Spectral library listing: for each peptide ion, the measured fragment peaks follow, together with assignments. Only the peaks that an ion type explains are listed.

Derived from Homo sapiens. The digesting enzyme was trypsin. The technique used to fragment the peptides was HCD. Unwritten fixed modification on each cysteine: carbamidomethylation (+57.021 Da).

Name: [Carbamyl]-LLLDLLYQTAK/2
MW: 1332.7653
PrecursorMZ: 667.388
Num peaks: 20
129.102 657 a1
147.113 90 y1
157.097 944 b1
201.123 74 y2-NH3
218.149 80 y2
242.185 88 a2
270.180 999 b2
319.197 331 y3
342.200 610 internal LLD
383.264 163 b3
429.245 93 y4-H2O
430.226 156 y4-NH3
447.255 200 y4
455.284 233 internal LLDL
498.292 297 b4
610.316 615 y5
723.405 321 y6
836.487 402 y7
951.505 686 y8
1064.593 330 y9
Probability correct: 99%

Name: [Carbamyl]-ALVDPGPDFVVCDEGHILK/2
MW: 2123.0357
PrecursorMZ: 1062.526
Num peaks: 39
110.071 196 immonium H
115.050 109 b1
120.081 44 immonium F
127.087 55 internal PG-CO
129.102 60 y1-H2O
130.086 54 y1-NH3
147.113 89 y1
155.082 153 internal PG
185.092 86 internal DP-CO
185.165 89 internal LV-CO
200.140 202 a2
213.087 156 internal DP
213.160 62 internal LV
228.134 999 b2
251.151 56 internal HI
260.197 97 y2
270.109 202 internal DPG
308.172 72 internal GHI
327.203 116 b3
328.187 243 internal LVD
360.156 202 internal PDF
367.161 314 internal DPGP
373.281 73 y3
417.177 54 internal GPDF
437.214 46 internal EGHI
459.224 81 internal PDFV
510.341 54 y4
514.230 161 internal PGPDF
567.362 101 y5
585.303 110 y10++
613.297 200 internal PGPDFV
696.405 197 y6
811.433 101 y7
971.462 330 y8
1070.532 317 y9
1169.598 132 y10
1316.674 75 y11
1528.746 42 y13
1682.822 68 y15
Probability correct: 99%

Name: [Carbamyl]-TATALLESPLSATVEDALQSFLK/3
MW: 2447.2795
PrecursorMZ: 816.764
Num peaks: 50
129.102 38 y1-H2O
130.086 46 y1-NH3
145.060 55 b1
145.096 43 internal AT-CO
147.112 91 y1
173.092 48 internal AT
173.128 45 internal LS-CO
183.148 106 internal PL-CO
185.091 130 internal SP
198.086 178 b2-H2O
199.179 50 internal LL-CO
201.122 48 internal LS
211.143 76 internal PL
216.097 54 b2
227.174 58 internal LL
242.149 45 internal LQ
243.132 44 internal LE
260.196 80 y2
280.164 92 internal SPL-H2O
289.150 37 a3
298.175 122 internal SPL
299.134 662 b3-H2O
317.144 159 b3
330.163 42 internal LES
369.212 39 internal PLSA
370.170 999 b4-H2O
388.181 659 b4
407.264 82 y3
452.248 58 y8-H2O++
494.295 215 y4
501.264 507 b5
605.329 60 y5-NH3
614.348 148 b6
622.354 136 y5
735.436 128 y6
743.389 45 b7
800.927 55 y15-H2O++
806.473 152 y7
809.933 72 y15++
810.434 81 y15++ 13C
921.499 221 y8
1032.533 45 y9-H2O
1050.542 458 y9
1149.609 207 y10
1250.657 244 y11
1321.693 140 y12
1390.716 51 y13-H2O
1408.725 191 y13
1521.805 40 y14
1618.864 76 y15
Probability correct: 99%

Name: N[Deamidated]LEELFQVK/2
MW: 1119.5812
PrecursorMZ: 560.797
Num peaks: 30
120.081 54 immonium F
129.102 22 y1-H2O
130.086 59 y1-NH3
147.113 78 y1
200.140 17 internal QV-CO
201.123 999 a2
215.140 14 internal LE-CO
228.135 10 internal QV
229.118 368 b2
241.081 26 internal EE-H2O
243.135 11 internal LE
246.181 101 y2
259.092 62 internal EE
276.134 22 internal FQ
340.152 13 b3-H2O
354.166 47 internal LEE-H2O
356.228 22 y3-H2O
357.215 55 y3-NH3
358.161 92 b3
372.178 20 internal LEE
374.239 89 y3
389.217 13 internal LFQ
487.206 93 b4
521.309 324 y4
600.289 14 b5
634.391 208 y5
745.429 15 y6-H2O
763.436 301 y6
874.464 36 y7-H2O
892.477 373 y7
Probability correct: 99%

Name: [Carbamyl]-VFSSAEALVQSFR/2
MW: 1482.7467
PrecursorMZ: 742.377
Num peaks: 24
120.080 999 immonium F
143.081 630 b1
175.118 367 y1
201.086 105 internal AE
235.107 90 internal FS
290.149 522 b2
322.186 185 y2
359.170 240 b3-H2O
377.181 150 b3
409.216 380 y3
446.201 290 b4-H2O
517.238 287 b5-H2O
519.269 96 y4-H2O
537.276 515 y4
636.343 681 y5
664.286 253 b6
735.328 115 b7
749.427 569 y6
820.464 743 y7
949.506 717 y8
1020.542 601 y9
1107.574 541 y10
1194.603 546 y11
1341.673 278 y12
Probability correct: 99%